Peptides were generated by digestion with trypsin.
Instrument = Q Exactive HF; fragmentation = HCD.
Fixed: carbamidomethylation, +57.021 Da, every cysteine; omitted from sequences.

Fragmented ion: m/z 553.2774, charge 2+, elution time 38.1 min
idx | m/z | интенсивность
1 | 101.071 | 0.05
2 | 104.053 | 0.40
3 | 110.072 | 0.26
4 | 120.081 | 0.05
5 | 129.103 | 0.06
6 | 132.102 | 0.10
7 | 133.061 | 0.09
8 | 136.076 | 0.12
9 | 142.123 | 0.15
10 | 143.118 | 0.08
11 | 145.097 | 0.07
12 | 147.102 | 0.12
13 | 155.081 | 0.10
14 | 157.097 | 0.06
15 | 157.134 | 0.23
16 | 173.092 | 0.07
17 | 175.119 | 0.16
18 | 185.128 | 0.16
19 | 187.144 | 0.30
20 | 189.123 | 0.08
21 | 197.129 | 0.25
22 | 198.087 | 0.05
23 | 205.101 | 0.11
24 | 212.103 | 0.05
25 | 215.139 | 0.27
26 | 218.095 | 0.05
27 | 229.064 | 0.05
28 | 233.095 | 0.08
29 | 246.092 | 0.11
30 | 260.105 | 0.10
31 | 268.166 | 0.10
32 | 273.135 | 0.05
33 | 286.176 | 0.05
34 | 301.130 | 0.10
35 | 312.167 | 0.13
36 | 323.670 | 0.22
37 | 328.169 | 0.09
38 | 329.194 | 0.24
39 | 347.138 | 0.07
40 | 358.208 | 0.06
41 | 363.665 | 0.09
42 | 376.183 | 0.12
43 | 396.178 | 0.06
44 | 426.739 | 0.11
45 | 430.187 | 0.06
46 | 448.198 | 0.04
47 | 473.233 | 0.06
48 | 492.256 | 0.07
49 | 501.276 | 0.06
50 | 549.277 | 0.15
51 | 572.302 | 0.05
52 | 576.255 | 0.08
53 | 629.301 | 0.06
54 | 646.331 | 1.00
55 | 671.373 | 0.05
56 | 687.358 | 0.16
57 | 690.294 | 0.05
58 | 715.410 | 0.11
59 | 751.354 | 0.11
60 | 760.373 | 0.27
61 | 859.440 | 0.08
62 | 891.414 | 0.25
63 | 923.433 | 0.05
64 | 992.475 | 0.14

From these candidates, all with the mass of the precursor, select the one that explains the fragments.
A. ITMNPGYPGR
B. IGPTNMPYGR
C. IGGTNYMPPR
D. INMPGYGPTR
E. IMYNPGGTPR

Choice A, ITMNPGYPGR. b and y ions with a match: 9 for A, 4 for B, 2 for C, 2 for D and 2 for E.

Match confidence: 99%
Peak identities:
m/z 175.119: y1
m/z 329.194: y3
m/z 492.256: y4
m/z 549.277: y5
m/z 646.331: y6
m/z 323.670: y6^2
m/z 760.373: y7
m/z 891.414: y8
m/z 215.139: b2
m/z 312.167: y3-17
m/z 629.301: y6-17
m/z 197.129: b2-18
m/z 328.169: b3-18
m/z 187.144: a2
m/z 155.081: internal PG
m/z 205.101: internal TM-28
m/z 212.103: internal NP
m/z 218.095: internal MN-28
m/z 233.095: internal TM
m/z 246.092: internal MN
m/z 347.138: internal TMN
m/z 104.053: immonium M
m/z 136.076: immonium Y